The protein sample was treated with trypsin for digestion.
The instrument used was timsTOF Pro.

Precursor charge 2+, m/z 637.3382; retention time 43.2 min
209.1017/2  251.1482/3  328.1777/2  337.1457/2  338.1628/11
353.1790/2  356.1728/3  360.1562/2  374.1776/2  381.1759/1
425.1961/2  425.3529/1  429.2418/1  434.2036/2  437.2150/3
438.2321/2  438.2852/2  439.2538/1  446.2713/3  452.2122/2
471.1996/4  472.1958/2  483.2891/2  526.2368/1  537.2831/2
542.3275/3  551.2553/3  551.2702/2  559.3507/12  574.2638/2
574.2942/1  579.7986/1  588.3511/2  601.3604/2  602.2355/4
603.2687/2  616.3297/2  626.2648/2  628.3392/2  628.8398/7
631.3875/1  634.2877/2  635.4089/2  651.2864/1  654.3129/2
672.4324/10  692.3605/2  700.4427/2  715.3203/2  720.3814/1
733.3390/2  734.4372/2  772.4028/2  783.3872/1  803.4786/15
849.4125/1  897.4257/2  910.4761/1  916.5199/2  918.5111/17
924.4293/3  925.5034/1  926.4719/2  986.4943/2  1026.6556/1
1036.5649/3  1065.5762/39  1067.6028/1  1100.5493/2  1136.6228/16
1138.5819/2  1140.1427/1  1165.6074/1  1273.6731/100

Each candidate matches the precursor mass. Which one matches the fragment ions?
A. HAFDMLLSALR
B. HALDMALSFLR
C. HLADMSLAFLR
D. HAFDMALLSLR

A, that is, HAFDMLLSALR. How many b and y ions does each candidate match? 13 for A, 5 for B, 4 for C and 11 for D.

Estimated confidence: very high
Labelled peaks:
1273.6731  p
1065.5762  y9
918.5111  y8
1136.6228  y10
803.4786  y7
559.3507  y5
338.1628  b3-H2O
672.4324  y6
602.2355  b5
471.1996  b4
542.3275  y5-NH3
446.2713  y4
356.1728  b3
715.3203  b6
986.4943  b9
897.4257  b8-H2O
328.1777  a3
209.1017  b2
360.1562  internal DML
628.3392  p-H2O²⁺
429.2418  y4-NH3